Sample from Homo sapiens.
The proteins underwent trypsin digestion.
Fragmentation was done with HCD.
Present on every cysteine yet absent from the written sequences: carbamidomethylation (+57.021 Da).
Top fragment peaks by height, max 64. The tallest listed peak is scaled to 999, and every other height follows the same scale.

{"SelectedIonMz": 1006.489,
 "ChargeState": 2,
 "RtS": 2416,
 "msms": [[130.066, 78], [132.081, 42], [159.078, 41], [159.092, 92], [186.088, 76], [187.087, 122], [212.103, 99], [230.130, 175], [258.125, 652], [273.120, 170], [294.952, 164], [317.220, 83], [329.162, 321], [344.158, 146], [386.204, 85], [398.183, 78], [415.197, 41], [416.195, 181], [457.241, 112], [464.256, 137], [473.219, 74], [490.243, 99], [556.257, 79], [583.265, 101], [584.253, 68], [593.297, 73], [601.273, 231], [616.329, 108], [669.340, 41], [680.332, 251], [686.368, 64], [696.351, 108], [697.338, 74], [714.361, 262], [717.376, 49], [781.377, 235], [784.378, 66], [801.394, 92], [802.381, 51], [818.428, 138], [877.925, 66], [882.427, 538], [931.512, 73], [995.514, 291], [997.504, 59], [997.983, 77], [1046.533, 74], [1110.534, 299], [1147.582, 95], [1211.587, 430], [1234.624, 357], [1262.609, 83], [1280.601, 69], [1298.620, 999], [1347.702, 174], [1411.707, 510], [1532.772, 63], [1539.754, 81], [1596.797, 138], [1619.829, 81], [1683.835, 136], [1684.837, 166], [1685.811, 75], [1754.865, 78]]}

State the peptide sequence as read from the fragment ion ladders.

From precursor m/z 1006.489 and charge 2+, the neutral mass comes to 2010.963 Da.

y-ion series, C-terminus onward, starting at 19.018 (water plus a proton):
y? 317.220: +298.202 = an unread stretch
y? 464.256: +147.036 = M(+15.99)
y? 593.297: +129.041 = E
y? 680.332: +87.035 = S
y? 781.377: +101.045 = T
y? 882.427: +101.050 = T
y? 995.514: +113.087 = L/I
y? 1110.534: +115.020 = D
y? 1211.587: +101.053 = T
y? 1298.620: +87.033 = S
y? 1411.707: +113.087 = L/I
y? 1539.754: +128.047 = Q
y? 1754.865: +215.111 = possibly K + S
Last y -> MH+ (whole peptide): 257.11 = possibly A + W, or E + Q

We read the b series from the N-terminus, starting from a proton (1.007):
b2 258.125: +257.118 = possibly A + W, or E + K, or E + Q
b3 329.162: +71.037 = A
b4 416.195: +87.033 = S
b5 473.219: +57.024 = G
b6 601.273: +128.054 = Q
b7 714.361: +113.088 = L/I
b8 801.394: +87.033 = S

Result: (257.118 Da)ASGQLSTDLTTSEM[Oxidation](298.202 Da), incomplete where a mass is shown. Each L may be isoleucine.

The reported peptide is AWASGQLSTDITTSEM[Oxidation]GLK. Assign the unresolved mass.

Gap 257.118 -> AW (257.116)
Gap 298.202 -> GLK (298.200)
Peptide mass: 2010.957 Da (calculated).

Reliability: secure
Matched peaks: y(12) (1298.620) | b(2) (258.125) | y(8) (882.427) | y(13) (1411.707) | y(11) (1211.587) | y(12)-64 (1234.624) | b(3) (329.162) | y(10) (1110.534) | y(9) (995.514) | b(7) (714.361) | y(6) (680.332) | y(7) (781.377) | b(6) (601.273) | b(4) (416.195) | a(2) (230.130) | y(13)-64 (1347.702) | int(SGQ) (273.120) | y(16) M+1 (1684.837) | int(ASGQ) (344.158) | y(8)-64 (818.428) | y(15) (1596.797) | y(4) (464.256) | y(16) (1683.835) | b(7)-18 (696.351) | y(6)-64 (616.329) | b(6)-18 (583.265) | y(11)-64 (1147.582) | imm W (159.092) | b(8) (801.394) | int(SGQL) (386.204) | y(3) (317.220) | y(16)-64 (1619.829) | y(14) (1539.754) | y(17) (1754.865) | b(4)-18 (398.183) | precursor-17^2 (997.983) | int(GQ) (186.088) | b(7)-17 (697.338) | b(5) (473.219) | y(9)-64 (931.512) | y(5) (593.297) | y(12)-18 (1280.601) | b(6)-17 (584.253) | y(17)^2 (877.925) | a(7) (686.368) | y(7)-64 (717.376) | int(AS) (159.078)